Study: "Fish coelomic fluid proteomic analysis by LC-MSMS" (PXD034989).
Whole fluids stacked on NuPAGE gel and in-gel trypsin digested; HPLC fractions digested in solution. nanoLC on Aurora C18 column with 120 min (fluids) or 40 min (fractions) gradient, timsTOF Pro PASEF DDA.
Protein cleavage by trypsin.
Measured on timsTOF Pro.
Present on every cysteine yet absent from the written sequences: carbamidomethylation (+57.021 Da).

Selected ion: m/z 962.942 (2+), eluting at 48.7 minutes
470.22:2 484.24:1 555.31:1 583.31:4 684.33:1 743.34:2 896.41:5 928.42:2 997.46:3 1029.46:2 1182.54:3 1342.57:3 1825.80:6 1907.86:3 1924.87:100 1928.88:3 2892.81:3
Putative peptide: VPDSAICGQTPDCTLYK - probable
Elemental formula: C81H129N21O29S2; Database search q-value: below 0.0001
Assignments: [(684.33, "y5"), (896.41, "y7"), (997.46, "y8"), (1182.54, "y10"), (1342.57, "y11"), (1825.80, "y16"), (470.22, "b5"), (583.31, "b6"), (743.34, "b7"), (928.42, "b9"), (1029.46, "b10"), (555.31, "a6"), (1924.87, "precursor"), (484.24, "int PDSAI")]